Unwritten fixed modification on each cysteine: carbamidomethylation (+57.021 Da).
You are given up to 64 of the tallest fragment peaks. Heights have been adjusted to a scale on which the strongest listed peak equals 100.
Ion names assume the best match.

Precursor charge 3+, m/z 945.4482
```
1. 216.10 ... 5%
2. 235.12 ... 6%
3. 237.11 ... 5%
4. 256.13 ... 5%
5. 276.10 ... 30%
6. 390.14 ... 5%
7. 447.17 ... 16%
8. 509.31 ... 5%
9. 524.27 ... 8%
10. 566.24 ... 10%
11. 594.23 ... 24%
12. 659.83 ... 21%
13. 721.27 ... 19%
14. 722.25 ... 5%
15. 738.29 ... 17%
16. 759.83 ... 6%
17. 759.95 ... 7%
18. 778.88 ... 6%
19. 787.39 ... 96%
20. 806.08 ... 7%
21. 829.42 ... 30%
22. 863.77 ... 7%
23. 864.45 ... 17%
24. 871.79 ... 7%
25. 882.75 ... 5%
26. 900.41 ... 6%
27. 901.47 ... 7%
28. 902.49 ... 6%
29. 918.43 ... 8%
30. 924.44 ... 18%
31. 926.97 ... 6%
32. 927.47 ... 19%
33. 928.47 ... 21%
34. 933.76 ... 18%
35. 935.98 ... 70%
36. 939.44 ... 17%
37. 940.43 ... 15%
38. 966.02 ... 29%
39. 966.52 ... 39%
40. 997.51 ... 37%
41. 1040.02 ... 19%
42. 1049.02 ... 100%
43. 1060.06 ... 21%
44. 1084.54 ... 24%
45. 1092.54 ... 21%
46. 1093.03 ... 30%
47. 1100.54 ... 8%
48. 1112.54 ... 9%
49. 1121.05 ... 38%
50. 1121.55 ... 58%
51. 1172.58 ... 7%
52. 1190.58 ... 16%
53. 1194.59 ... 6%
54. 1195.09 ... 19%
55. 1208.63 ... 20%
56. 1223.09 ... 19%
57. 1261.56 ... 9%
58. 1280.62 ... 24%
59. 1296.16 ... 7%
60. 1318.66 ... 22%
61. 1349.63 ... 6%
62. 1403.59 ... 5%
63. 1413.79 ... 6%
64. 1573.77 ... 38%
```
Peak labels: 216.10: internal GGT | 235.12: internal PH | 256.13: internal PGT | 276.10: b2 | 390.14: b3 | 447.17: b4 | 524.27: internal PEPSL | 566.24: a5 | 594.23: b5 | 659.83: y13++ | 721.27: b7-NH3 | 738.29: b7 | 778.88: y16-NH3++ | 787.39: y16++ | 829.42: y8 | 926.97: y19-H2O++ | 935.98: y19++ | 939.44: precursor-H2O+++ | 997.51: y10 | 1040.02: y21-H2O++ | 1049.02: y21++ | 1084.54: y11 | 1092.54: y22++ | 1112.54: y23-NH3++ | 1121.05: y23++ | 1121.55: y23++ isotope | 1194.59: y24++ | 1223.09: y25++ | 1261.56: b12 | 1318.66: y13 | 1573.77: y16
Best match: M[Oxidation]QNGFGSPEPSLPGTPHSPAPPSGGTWK
Confidence: high
Elemental formula: C125H184N34O40S
Calculated mass: 2833.3130 Da
Matched intensity: 65%
Organism: Homo sapiens
Order taken from the database: M1-Q2, P8-E9, P10-L12, P13-T15, P16-H17, P19-A20, P21-K28

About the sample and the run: The sample under study is from Homo sapiens. Sample conditions: strain: U2OS; treatment: untreated; time: 0 h; extract: His10-SUMO-2 conjugate purification (denaturing). The proteins were cleaved with trypsin. The spectra were recorded with HCD fragmentation.